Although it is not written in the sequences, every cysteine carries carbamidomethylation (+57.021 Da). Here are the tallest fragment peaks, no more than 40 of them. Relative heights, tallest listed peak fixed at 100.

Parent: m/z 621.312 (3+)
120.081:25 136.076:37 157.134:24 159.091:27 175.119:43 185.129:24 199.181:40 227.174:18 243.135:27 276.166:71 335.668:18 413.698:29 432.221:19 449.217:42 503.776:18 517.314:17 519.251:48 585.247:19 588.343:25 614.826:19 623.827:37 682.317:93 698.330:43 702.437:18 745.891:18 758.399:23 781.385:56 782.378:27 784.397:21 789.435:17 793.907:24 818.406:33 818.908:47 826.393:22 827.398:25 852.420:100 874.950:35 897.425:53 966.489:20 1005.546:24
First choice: TAHSMGIQAIAVYSAADR
Estimated confidence: 99%
Modifications: none; Monoisotopic mass: 1860.9152 Da; Explained intensity: 49%; Bonds covered: 10 of 17; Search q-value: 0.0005; Protein: Biotin carboxylase (lpg1829, Q5ZUG9); Location: 43-60; Order taken from the database: T1-G6, A15-D17
Ion assignments: immonium Y at 136.08; internal AI-CO at 157.13; y1 at 175.12; internal AI at 185.13; b8 2+ at 413.70; y4 at 432.22; b9 2+ at 449.22; y5 at 519.25; b6 at 585.25; y6 at 682.32; b7 at 698.33; y7 at 781.39; b8 at 826.39; y8 at 852.42; b9 at 897.43

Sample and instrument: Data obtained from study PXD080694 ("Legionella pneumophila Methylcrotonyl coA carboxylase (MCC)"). Organisms in this study: Legionella pneumophila subsp. pneumophila and Legionella pneumophila subsp. pneumophila str. Philadelphia 1. Sample details: strain: Philadelphia 1 (ATCC 33152); extract: StrepXT affinity purification, SDS-PAGE gel band. The enzyme used for digestion was trypsin. Data acquired on Orbitrap Exploris 240.